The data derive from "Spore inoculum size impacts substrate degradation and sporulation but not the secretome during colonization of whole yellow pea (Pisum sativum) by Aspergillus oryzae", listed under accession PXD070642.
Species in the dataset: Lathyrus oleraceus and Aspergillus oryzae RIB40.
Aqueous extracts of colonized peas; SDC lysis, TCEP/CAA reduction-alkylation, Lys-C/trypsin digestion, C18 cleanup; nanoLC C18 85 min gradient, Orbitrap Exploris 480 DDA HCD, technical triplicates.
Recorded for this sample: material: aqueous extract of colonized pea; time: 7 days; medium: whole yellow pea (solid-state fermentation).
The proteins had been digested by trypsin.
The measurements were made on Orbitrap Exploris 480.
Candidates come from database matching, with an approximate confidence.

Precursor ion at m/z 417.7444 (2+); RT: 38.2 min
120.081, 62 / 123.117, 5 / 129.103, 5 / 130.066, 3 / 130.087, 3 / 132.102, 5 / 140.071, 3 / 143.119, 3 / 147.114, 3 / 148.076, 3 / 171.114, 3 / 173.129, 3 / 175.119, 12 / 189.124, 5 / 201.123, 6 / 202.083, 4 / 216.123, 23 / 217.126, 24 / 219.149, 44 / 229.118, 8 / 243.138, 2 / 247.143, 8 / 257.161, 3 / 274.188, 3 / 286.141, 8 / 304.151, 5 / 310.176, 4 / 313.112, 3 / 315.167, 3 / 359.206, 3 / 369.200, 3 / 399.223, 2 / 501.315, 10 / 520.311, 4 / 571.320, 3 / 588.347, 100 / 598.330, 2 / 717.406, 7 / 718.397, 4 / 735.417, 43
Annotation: y1 +R (175.12), y2 +V (274.19), y4 +NI (501.32), y5 +S (588.35), y6 +F (735.42), b2 +VF (247.14), y2-NH3 (257.16), y5-NH3 (571.32), y6-H2O (717.41), y6-NH3 (718.40), y6-H2O(2+) (359.21), a2 (219.15), internal SN (202.08), internal SNI (315.17), imm. F (120.08)
Interpretation: VFSNIVR
P(correct): 0.99
Error: -2.0 ppm; Matched intensity: 69%; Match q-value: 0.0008; Measured neutral mass: 833.474 Da; Order not fixed by the main ion series: N4-I5